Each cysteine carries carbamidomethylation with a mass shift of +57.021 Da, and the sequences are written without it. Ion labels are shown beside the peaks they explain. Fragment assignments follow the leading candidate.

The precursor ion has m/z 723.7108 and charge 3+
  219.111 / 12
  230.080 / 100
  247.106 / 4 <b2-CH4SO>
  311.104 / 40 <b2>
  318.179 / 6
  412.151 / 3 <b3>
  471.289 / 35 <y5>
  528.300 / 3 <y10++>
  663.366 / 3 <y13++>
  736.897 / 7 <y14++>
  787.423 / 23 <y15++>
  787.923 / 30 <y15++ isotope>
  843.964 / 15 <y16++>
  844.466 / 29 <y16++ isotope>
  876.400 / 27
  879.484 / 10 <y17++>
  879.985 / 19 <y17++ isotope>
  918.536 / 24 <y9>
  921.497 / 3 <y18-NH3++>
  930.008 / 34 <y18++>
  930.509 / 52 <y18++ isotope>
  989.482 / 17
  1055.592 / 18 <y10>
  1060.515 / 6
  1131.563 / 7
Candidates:
1. YM[+15.9949]TALTFGNVHGVYKPGAVK, 0.90
Modified residues: oxidation on M2
Elemental formula: C100H153N25O27S
Calculated monoisotopic mass: 2168.1088 Da
Error: +0.8 ppm

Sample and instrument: Sample conditions: organism: Homo sapiens; material: dental calculus (archaeological); extract: SP3 protein extraction, trypsin digest. The protease used was trypsin. Spectra were acquired on Q Exactive.